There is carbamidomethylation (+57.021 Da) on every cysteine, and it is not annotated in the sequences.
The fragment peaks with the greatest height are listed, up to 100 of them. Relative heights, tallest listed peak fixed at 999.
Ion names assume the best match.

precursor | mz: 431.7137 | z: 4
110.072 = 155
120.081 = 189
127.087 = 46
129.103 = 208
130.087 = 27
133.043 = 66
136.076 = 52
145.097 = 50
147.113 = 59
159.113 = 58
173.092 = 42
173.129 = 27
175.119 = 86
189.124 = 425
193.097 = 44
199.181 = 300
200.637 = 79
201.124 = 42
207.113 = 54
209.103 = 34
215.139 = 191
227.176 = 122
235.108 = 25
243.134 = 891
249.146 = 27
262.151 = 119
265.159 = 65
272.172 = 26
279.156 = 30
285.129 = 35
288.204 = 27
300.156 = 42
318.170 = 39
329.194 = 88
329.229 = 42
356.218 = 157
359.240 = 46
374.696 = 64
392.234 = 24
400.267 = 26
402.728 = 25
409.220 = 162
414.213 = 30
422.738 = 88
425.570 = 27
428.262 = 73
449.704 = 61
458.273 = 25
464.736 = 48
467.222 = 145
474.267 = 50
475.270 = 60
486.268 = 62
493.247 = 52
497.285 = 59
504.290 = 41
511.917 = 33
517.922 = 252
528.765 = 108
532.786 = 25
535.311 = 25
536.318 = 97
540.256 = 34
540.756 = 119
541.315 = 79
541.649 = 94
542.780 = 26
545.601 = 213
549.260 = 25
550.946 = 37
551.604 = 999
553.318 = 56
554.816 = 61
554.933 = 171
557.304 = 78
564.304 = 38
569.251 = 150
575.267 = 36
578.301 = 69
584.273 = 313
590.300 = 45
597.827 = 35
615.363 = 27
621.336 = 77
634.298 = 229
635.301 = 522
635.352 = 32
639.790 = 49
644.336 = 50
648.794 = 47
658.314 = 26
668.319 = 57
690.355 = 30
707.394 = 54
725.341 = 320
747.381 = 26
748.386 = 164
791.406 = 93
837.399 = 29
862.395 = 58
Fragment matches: 175.119 is y1 | 262.151 is y2 | 409.220 is y3 | 569.251 is y4 | 285.129 is y4 2+ | 668.319 is y5 | 725.341 is y6 | 862.395 is y7 | 467.222 is y8 2+ | 540.756 is y9 2+ | 584.273 is y10 2+ | 648.794 is y11 2+ | 517.922 is y13 3+ | 551.604 is y14 3+ | 173.092 is b2 | 329.194 is b3 | 428.262 is b4 | 557.304 is b5 | 279.156 is b5 2+ | 644.336 is b6 | 791.406 is b7 | 528.765 is b10 2+ | 578.301 is b11 2+ | 658.314 is b12 2+ | 575.267 is y10-H2O 2+ | 639.790 is y11-H2O 2+ | 145.097 is a2 | 400.267 is a4 | 486.268 is internal-TRVE | 110.072 is Imm-H | 120.081 is Imm-F | 133.043 is Imm-C(cam)
Ranking: {"ATRVESFAHGVCFSR": "near certain"}
Modifications: only the fixed ones
Calculated mass: 1722.8260 Da
Precursor mass error: -0.2 ppm
Matched intensity: 41%

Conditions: Conditions of this sample: run type: standard. Which fragmentation method? HCD. The sample consists of synthetic peptides.